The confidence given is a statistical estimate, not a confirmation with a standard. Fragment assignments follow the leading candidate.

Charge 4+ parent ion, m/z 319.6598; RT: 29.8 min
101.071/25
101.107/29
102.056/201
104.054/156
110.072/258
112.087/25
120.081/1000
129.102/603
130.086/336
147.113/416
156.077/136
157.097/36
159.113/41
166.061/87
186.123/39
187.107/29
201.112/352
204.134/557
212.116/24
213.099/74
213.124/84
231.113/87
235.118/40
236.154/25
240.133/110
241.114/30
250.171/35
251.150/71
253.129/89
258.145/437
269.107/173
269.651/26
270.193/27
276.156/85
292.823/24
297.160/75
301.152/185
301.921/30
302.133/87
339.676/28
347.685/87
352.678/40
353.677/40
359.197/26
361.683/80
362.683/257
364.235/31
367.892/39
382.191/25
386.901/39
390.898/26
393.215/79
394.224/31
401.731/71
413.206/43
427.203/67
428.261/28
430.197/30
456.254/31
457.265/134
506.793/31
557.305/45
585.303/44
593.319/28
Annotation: 147.113 y1 +K | 276.156 y2 +E | 212.116 y3^2 +F | 269.107 b2 +MH | 382.191 b3 +L | 269.651 b4^2 +R | 362.683 b6^2 +EG | 427.203 b7^2 +E | 129.102 y1-H2O | 130.086 y1-NH3 | 258.145 y2-H2O | 353.677 b6-H2O^2 | 241.114 a2 | 251.150 int. HL | 270.193 int. LR | 456.254 int. LREG | 101.107 immonium K | 102.056 immonium E | 104.054 immonium M | 110.072 immonium H | 112.087 immonium R-NH3 | 120.081 immonium F
Best candidate: MHLREGEFEK
Match confidence: 99%
Mods: none | Calculated monoisotopic mass: 1274.6078 Da | Mass error: +1.8 ppm | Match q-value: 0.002 | Protein match: COP9 signalosome complex subunit 2 (Cops2, P61202) | Location: 244-253 | Measured neutral mass: 1274.610 Da

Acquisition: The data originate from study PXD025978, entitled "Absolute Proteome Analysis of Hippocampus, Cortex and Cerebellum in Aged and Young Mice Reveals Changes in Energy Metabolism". Species sampled: Mus musculus. Experimental condition: strain: C57BL/10J; extract: SDS lysate, MED FASP LysC and trypsin digest. Protein digestion was performed with trypsin. Precursors were fragmented using HCD; instrument: Q Exactive HF.